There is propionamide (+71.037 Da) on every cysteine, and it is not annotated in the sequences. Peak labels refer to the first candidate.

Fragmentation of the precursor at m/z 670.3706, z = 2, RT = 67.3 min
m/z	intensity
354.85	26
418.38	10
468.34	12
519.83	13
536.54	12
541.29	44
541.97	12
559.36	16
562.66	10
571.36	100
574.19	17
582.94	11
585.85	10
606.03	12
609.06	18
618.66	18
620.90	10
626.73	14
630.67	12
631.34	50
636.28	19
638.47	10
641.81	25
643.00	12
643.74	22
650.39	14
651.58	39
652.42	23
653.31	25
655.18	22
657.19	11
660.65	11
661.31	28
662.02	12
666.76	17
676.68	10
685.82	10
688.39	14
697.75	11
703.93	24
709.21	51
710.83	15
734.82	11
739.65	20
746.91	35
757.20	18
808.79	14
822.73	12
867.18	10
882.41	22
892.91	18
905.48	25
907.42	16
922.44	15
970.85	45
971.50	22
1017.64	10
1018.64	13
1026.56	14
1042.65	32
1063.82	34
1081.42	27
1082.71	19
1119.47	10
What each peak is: y6 = 709.21 | y9 = 1042.65 | y10++ = 571.36 | y11++ = 620.90 | b6 = 631.34 | b9 = 971.50 | p-H2O++ = 661.31
Best match: VVVGYIPNEPPR - 99%
Chemical formula: C62H98N16O17
Matched intensity: 23%
Bonds covered: 5 of 11
Taxon: Desulfovibrio falkowii
Observed mass: 1338.727 Da

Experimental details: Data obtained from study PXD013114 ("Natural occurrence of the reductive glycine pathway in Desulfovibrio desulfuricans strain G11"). The sample was sourced from Desulfovibrio falkowii. Tests whether Desulfovibrio desulfuricans strain G11 fixes CO2 through the reductive glycine pathway. Label-free proteomes of cells grown autotrophically (H2/CO2/sulphate) were compared with cells grown heterotrophically with added acetate (acetate/H2/CO2/sulphate), in biological replicates; only two heterotrophic runs are in this set. Conditions of this sample: strain: G11 (DSM 7057); material: cells; medium: heterotrophic (acetate/H2/CO2/sulphate); time: late exponential phase. The proteins underwent trypsin digestion. The spectra come from LTQ Orbitrap, and fragmentation was by CID. Fragments were measured at unit resolution, so match them within 0.5 m/z.